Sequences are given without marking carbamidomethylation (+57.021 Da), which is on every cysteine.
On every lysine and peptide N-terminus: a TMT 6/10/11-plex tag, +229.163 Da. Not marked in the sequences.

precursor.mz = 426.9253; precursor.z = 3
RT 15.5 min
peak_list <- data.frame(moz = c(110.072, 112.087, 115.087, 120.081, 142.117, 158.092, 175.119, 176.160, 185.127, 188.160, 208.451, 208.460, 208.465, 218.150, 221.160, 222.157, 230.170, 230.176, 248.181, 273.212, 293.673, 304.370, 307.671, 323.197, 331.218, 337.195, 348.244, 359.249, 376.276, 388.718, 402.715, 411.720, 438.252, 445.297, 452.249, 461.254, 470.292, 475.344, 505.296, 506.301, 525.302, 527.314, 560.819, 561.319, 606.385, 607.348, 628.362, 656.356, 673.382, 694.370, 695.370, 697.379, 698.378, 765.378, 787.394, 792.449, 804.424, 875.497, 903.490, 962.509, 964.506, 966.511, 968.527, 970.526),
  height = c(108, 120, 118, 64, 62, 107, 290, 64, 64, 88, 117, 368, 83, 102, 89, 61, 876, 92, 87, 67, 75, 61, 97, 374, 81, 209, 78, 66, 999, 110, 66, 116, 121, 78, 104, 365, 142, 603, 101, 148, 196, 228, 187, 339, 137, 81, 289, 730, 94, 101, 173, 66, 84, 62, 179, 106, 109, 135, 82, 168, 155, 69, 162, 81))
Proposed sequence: TRGEMVK (prob. 0.99)
Formula: C49[13C]8H101N13[15N]2O15S
Theoretical neutral mass: 1277.7531 Da
Precursor mass error: +0.7 ppm
Intensity explained: 46%
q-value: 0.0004
Protein: 2-oxoglutarate dehydrogenase complex component E1 (OGDH, Q02218)
Residues: 641-647
Organism: Homo sapiens
Neutral mass: 1277.754 Da
Fragment ions:
ion	m/z
y1	376.276
tag ion	230.170
b4-NH3	656.356
y2	475.344
b3-NH3	527.314
b4++	337.195
b5-NH3	787.394
b2-NH3	470.292
y3	606.385
a6	875.497
immonium R-NH3	112.087
b5	804.424
y5	792.449
b6++	452.249
b4	673.382
b6	903.490
b1	331.218
b5++	402.715
y1-NH3	359.249

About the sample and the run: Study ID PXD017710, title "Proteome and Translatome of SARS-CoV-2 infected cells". Sampled organism(s): Homo sapiens. Recorded for this sample: run type: fraction series; material: cells; fraction: 5. Peptides were generated by digestion with trypsin. The peptide ions were fragmented by HCD; the mass spectrometer was Q Exactive HF.